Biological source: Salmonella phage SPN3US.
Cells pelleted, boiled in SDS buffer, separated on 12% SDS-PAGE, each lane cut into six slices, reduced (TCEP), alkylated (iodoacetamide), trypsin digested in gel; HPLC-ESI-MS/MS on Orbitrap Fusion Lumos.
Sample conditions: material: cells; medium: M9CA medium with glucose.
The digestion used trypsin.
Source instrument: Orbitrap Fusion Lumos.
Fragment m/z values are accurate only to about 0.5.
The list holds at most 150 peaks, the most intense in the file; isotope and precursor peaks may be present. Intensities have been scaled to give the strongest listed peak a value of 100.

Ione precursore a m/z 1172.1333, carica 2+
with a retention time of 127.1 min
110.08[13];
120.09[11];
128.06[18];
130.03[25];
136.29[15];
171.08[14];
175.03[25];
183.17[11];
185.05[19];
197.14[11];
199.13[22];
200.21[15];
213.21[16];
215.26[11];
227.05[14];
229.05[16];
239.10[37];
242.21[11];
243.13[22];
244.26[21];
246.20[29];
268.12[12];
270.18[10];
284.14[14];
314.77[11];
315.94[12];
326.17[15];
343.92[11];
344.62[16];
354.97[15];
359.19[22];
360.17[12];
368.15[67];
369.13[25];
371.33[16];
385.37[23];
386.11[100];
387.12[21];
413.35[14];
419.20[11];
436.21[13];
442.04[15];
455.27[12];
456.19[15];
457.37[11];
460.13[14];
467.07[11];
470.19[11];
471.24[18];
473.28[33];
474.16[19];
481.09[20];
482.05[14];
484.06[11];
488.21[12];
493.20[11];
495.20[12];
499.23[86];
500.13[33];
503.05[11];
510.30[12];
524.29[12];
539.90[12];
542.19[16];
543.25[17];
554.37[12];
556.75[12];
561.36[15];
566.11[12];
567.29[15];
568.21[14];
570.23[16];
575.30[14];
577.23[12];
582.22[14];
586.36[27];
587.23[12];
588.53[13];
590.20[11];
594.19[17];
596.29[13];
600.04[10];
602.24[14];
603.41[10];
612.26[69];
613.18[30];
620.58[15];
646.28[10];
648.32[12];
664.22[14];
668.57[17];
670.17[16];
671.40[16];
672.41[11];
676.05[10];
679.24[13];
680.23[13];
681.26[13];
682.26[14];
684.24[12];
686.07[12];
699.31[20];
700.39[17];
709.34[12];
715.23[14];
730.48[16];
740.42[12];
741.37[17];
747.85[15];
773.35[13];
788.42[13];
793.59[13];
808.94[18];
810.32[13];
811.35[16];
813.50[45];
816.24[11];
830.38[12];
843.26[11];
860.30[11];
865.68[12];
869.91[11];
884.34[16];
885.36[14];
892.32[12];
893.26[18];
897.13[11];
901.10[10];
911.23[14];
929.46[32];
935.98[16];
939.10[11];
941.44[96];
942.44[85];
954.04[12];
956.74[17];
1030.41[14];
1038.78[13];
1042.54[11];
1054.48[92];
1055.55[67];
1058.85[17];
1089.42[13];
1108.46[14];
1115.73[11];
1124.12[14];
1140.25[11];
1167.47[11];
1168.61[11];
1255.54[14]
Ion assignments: 175.03: y1, 246.20: y2, 359.19: y3, 473.28: y4, 586.36: y5, 813.50: y7, 941.44: y9, 1054.48: y10, 386.11: b3, 499.23: b4, 612.26: b5, 929.46: b8, 1089.42: b9, 455.27: y4-H2O, 456.19: y4-NH3, 239.10: b2-H2O, 368.15: b3-H2O, 810.32: b7-H2O, 128.06: a1, 471.24: a4, 229.05: a2 or y2-NH3, 699.31: b6 or y6, 387.12: b3 13C, 500.13: b4 13C, 587.23: y5 13C, 613.18: b5 13C, 1055.55: y10 13C
ID: (+42.01)-LTEILSETC(+57.02)SIIGANILNIAR (probable, 90%)
Elemental formula: C101H175N27O34S | Monoisotopic mass: 2342.2515 Da | Precursor mass error: +0.2 ppm | Intensity explained: 37% | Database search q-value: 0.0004 | Residues whose order the peaks leave open: L1-E3, S6-T8, S10-I11, G13-A14, N15-I16